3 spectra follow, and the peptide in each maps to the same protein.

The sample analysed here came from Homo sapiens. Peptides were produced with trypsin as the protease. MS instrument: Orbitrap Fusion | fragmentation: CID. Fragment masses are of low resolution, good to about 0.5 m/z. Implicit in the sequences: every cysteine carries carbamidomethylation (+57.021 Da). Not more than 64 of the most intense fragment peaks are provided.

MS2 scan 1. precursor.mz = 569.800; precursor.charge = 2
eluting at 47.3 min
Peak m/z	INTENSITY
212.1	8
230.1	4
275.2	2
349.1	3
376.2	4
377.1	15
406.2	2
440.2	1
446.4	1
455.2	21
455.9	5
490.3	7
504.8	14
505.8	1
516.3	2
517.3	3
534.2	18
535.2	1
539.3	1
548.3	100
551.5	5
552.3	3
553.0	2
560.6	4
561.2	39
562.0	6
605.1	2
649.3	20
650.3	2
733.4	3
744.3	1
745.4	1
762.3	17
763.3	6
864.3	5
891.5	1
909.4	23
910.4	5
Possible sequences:
1. (carb)-SVFLDQMKK (high)
Peak assignments:
mz,ion
561.2,p-H2O(2+)
909.4,y7
455.2,y7(2+)
649.3,y5
534.2,y4
762.3,y6
377.1,b3
504.8,y8(2+)
212.1,b2-H2O
490.3,b4
763.3,y6 13C
864.3,b7
910.4,y7 13C
230.1,b2
733.4,b6
349.1,a3
517.3,y4-NH3
650.3,y5 13C
275.2,y2
406.2,y3
535.2,y4 13C
744.3,y6-H2O
891.5,y7-H2O

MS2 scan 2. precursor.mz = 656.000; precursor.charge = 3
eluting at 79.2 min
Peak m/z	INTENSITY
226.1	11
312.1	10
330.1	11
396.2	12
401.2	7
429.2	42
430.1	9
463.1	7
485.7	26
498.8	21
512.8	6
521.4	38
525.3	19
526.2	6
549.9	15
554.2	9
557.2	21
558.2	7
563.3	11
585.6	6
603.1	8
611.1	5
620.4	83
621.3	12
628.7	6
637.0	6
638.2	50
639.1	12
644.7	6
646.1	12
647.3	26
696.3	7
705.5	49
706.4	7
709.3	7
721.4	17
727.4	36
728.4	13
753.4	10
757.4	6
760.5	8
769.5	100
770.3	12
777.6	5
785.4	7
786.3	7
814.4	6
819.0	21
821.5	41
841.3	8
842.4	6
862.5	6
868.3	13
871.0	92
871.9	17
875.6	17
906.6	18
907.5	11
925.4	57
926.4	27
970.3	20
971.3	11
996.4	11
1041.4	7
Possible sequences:
1. DTLVQGLNEAGDDLEAVAK(+8) (very high)
Peak assignments:
mz,ion
769.5,y15(2+)
871.0,b17(2+)
620.4,y12(2+)
925.4,y9
638.2,y6
705.5,y14(2+)
429.2,b4
821.5,b16(2+)
521.4,b10(2+)
727.4,b7
926.4,y9 13C
485.7,b9(2+)
498.8,y10(2+)
819.0,y16(2+)
557.2,b5
970.3,b9
525.3,y5
906.6,b18(2+)
875.6,y17(2+)
721.4,b14(2+)
549.9,b11(2+)
868.3,y8
728.4,b7 13C
639.1,y6 13C
396.2,y4
330.1,b3
563.3,y11(2+)
971.3,b9 13C
226.1,y2
996.4,y10
753.4,y7
312.1,b3-H2O
554.2,y11-H2O(2+)
430.1,b4 13C
841.3,b8
760.5,y15-H2O(2+)
463.1,y9(2+)
696.3,y14-H2O(2+)
709.3,b7-H2O
401.2,a4
558.2,b5 13C
1041.4,b10
526.2,y5 13C
842.4,b8 13C

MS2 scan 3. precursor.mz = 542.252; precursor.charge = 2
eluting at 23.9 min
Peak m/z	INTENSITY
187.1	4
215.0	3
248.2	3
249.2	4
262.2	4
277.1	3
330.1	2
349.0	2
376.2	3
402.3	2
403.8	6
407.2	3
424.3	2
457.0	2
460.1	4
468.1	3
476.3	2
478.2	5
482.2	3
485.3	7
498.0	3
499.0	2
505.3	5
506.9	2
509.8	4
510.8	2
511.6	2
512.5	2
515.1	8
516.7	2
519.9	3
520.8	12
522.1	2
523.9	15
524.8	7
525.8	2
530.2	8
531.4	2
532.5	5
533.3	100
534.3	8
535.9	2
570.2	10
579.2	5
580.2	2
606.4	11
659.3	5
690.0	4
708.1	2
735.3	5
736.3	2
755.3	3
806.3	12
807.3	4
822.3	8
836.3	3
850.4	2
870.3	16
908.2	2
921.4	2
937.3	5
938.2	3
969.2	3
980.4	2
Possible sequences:
1. (carb)-AFSETEQTK (high)
Peak assignments:
mz,ion
533.3,p-H2O(2+)
606.4,y5
822.3,y7
937.3,b8
735.3,y6
478.2,b4
579.2,b5
505.3,y4
460.1,b4-H2O
262.2,b2
376.2,y3
836.3,b7
248.2,y2
938.2,b8 13C
349.0,b3
580.2,b5 13C
736.3,y6 13C

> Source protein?
eIF5-mimic protein 1 (BZW2, Q9Y6E2).

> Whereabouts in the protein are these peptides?
DTLVQGLNEAGDDLEAVAK (32-50), AFSETEQTK (142-150), SVFLDQMKK (392-400).

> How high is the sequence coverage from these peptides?
Together they cover 37 out of 419 residues (9%).